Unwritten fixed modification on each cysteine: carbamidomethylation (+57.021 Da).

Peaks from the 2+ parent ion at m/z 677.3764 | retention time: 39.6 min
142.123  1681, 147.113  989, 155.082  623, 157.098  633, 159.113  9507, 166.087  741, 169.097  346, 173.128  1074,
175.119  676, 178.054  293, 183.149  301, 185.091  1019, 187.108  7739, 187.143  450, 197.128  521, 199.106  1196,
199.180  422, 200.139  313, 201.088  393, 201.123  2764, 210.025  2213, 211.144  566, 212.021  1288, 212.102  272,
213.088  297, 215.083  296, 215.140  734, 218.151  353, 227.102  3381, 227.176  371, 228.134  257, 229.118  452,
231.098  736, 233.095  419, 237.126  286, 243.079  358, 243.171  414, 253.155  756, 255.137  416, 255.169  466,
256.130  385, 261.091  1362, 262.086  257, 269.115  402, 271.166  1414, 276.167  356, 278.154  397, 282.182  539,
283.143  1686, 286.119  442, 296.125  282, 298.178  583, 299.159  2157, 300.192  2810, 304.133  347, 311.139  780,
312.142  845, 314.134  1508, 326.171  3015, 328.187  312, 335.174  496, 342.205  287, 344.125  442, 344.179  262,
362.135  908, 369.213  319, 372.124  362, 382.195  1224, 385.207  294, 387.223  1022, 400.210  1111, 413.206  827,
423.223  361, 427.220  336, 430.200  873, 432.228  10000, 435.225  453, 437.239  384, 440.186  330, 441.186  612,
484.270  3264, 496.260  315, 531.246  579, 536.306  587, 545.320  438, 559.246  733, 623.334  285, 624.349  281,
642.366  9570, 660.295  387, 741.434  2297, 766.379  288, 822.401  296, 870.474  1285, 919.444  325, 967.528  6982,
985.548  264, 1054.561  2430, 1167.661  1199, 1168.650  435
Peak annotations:
y1 +K 147.113
y2 +M 278.154
y3 +G 335.174
y4 +P 432.228
y6 +PL 642.366
y7 +V 741.434
y8 +E 870.474
y9 +P 967.528
y10 +S 1054.561
b2 +SV 187.108
b3 +L 300.192
b4 +S 387.223
b5 +P 484.270
b2-18 169.097
b3-18 282.182
b4-18 369.213
a2 159.113
internal PG 155.082
internal SP-28 157.098
internal LS-28 173.128
internal PL-28 183.149
internal SP 185.091
internal VP 197.128
internal PE-28 199.106
internal LS 201.123
internal PL 211.144
internal PE 227.102
internal EV 229.118
internal SPE-18 296.125
internal LSP 298.178
internal SPE 314.134
internal PEV 326.171
internal SPEV 413.206
internal PEVP 423.223
internal LSPE 427.220
internal PLPGM 496.260
internal PEVPL 536.306
Possible sequences:
1. SVLSPEVPLPGMK, 99%
Theoretical neutral mass: 1352.7374 Da
Precursor error: +0.6 ppm
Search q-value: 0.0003
Source protein: Dedicator of cytokinesis protein 7 (DOCK7, Q96N67)
Organism: Homo sapiens

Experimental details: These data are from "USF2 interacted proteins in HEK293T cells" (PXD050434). The origin of the sample is Homo sapiens. USF2 was identified as a repressor of lysosomal genes, and this study seeks its co-repressor complex. GFP-tagged USF2 was overexpressed in HEK293T cells and pulled down with GFP-Trap beads, and the co-purified proteins were identified by LC-MS/MS. Conditions of this sample: strain: HEK293T; material: cells; genotype: overexpression of GFP-USF2; treatment: GFP-Trap pull-down (bait GFP-USF2); extract: GFP-Trap eluate. Enzymatic digestion was performed using trypsin. Note that the data were acquired on Orbitrap Exploris 240 with HCD fragmentation.